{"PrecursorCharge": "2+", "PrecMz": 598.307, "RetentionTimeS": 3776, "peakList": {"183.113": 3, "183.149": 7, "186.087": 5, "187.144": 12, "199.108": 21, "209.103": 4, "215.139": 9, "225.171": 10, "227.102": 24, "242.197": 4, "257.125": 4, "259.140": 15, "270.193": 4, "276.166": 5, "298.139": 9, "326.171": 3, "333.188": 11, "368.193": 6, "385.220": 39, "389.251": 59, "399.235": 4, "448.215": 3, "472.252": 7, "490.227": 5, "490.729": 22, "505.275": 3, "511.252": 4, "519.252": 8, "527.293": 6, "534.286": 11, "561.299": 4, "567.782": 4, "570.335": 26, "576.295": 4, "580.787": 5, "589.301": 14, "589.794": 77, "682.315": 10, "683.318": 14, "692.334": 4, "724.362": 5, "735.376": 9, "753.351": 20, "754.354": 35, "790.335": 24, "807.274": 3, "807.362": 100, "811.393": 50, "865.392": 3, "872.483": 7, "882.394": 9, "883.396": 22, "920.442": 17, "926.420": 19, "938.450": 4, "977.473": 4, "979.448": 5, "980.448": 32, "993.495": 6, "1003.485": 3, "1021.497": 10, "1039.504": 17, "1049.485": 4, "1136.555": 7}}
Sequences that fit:
#1 RIDSYGDITR (prob. 0.99)
Chemical formula: C50H82N16O18; Calculated monoisotopic mass: 1194.5993 Da; Matched intensity: 55%; Bonds covered: 9 of 9; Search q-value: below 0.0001; From protein: Carbon-nitrogen hydrolase family protein (CT1510, Q8KCB4); Protein's organism: Chlorobaculum tepidum; Measured neutral mass: 1194.599 Da; Order not fixed by the main ion series: none
Marked peaks: 242.20 -> a2; 259.14 -> y2-NH3; 270.19 -> b2; 276.17 -> y2; 368.19 -> b3-NH3; 385.22 -> b3; 389.25 -> y3; 472.25 -> b4; 511.25 -> b9++; 561.30 -> y5; 589.30 -> precursor-H2O++; 589.79 -> precursor-NH3++; 692.33 -> b6; 724.36 -> y6; 790.34 -> b7-NH3; 807.36 -> b7; 811.39 -> y7; 920.44 -> b8; 926.42 -> y8; 993.50 -> a9; 1003.49 -> b9-H2O; 1021.50 -> b9; 1039.50 -> y9
Probable co-eluting peptide: LTPEAYADSAR (2+, m/z 597.29): 215.14 -> b2; 333.19 -> y3; 448.22 -> y4; 519.25 -> y5; 682.32 -> y6; 753.35 -> y7; 882.39 -> y8; 979.45 -> y9

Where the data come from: Sample source (organism): Chlorobaculum tepidum TLS. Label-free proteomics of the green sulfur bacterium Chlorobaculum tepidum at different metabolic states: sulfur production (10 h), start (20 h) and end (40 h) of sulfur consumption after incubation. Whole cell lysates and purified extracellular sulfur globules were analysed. Sample conditions: material: whole cell lysate; time: 40 hours post incubation. Proteolysis: trypsin. Peptide fragmentation: HCD.